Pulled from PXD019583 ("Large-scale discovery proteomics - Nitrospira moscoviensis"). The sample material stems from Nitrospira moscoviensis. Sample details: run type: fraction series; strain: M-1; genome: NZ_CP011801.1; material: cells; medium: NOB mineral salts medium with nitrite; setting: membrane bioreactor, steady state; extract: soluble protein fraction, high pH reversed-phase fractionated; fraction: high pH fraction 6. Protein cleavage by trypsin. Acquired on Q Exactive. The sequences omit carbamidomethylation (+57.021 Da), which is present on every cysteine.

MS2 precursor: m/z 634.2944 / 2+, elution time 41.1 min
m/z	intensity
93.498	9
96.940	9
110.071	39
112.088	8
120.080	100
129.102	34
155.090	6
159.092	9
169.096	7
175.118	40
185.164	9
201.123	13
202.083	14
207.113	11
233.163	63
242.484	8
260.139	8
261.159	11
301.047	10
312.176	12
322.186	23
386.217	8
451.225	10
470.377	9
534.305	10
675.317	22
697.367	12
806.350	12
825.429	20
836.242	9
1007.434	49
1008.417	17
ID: FLSNMSHEFR, probability 99%
Mods: none | Chemical formula: C56H82N16O16S | Mass error: -5.8 ppm | Bonds covered: 6 of 9 | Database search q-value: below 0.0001 | Protein: histidine kinase (NITMOv2_2683, A0A0K2GDR0) | Location: 227-236 | Stretches of unproven order: F1-L2, S3-N4, S6-H7
Matched peaks: 120.080 (immonium F), 233.163 (a2), 1007.434 (y8), 175.118 (y1), 110.071 (immonium H), 322.186 (y2), 675.317 (y5), 202.083 (internal-SN), 201.123 (internal-LS), 806.350 (y6), 261.159 (b2), 451.225 (y3), 112.088 (immonium R-NH3)